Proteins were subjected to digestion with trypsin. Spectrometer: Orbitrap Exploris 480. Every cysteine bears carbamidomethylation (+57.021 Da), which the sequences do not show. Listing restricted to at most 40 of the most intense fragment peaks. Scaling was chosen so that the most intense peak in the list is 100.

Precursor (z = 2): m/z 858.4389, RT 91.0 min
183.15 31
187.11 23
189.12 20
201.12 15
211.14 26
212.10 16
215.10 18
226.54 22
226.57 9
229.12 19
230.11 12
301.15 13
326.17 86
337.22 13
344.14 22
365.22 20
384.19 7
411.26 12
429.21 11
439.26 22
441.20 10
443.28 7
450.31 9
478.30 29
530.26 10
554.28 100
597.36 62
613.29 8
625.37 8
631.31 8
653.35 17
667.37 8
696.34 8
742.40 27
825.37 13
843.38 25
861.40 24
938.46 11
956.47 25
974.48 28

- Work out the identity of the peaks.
  189.12 (y2+); 742.40 (y7+); 230.11 (b3+); 301.15 (b4+); 429.21 (b5+); 530.26 (b6+); 631.31 (b7+); 861.40 (b9+); 974.48 (b10+); 212.10 (b3-H2O+); 613.29 (b7-H2O+); 843.38 (b9-H2O+); 956.47 (b10-H2O+); 326.17 (internal PID); 344.14 (internal DID); 439.26 (internal IPID); 554.28 (internal PIDID); 653.35 (internal PIDIDV)

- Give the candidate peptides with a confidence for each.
  1) ASAAQTTTEIPIDIDVA (prob. 99%)

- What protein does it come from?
  Ig-like domain (Group 3) (CBS1_04245, A0ABX5QRR5), residues 206 to 222.